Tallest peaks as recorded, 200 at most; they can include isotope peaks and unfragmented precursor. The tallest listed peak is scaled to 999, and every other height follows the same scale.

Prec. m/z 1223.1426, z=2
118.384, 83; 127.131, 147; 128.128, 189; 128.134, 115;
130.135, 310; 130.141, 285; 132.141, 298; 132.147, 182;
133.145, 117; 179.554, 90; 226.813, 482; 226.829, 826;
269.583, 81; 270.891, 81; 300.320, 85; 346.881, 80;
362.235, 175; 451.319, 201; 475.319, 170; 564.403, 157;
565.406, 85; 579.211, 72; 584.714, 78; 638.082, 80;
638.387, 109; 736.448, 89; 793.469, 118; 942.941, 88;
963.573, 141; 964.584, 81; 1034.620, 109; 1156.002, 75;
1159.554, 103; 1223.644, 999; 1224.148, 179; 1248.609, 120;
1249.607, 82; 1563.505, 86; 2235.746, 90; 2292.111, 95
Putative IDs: {"(+304.21)-GIYSSGSYEYAGLGGDLK(+304.21)": 0.99}
Calculated monoisotopic mass: 2444.2721 Da; Mass error: -0.6 ppm; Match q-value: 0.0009; Observed mass: 2444.271 Da; Order not fixed by the main ion series: S4-E9, G12-L13, G15-D16
What each peak is: 127.13: reporter ion; 128.13: reporter ion; 128.13: reporter ion; 130.14: reporter ion; 130.14: reporter ion; 132.14: reporter ion; 132.15: reporter ion; 133.15: reporter ion; 362.24: b1; 451.32: y1; 475.32: b2; 564.40: y2; 565.41: y2 13C; 638.39: b3; 736.45: y4; 793.47: y5; 963.57: y7; 964.58: y7 13C; 1034.62: y8; 1248.61: b9; 1249.61: b9 13C

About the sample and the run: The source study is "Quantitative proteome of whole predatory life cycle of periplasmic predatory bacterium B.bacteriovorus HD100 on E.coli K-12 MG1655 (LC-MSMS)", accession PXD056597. Sample origin: Bdellovibrio bacteriovorus HD100. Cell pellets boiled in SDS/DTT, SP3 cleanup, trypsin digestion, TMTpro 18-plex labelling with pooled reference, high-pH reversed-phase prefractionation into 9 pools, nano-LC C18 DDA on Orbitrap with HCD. Sample conditions: strain: HD100 and K-12 MG1655; material: cell pellet; genotype: wild type; medium: Ca/HEPES buffer. Digestion enzyme: trypsin. What were the spectra measured on? Orbitrap Fusion Lumos.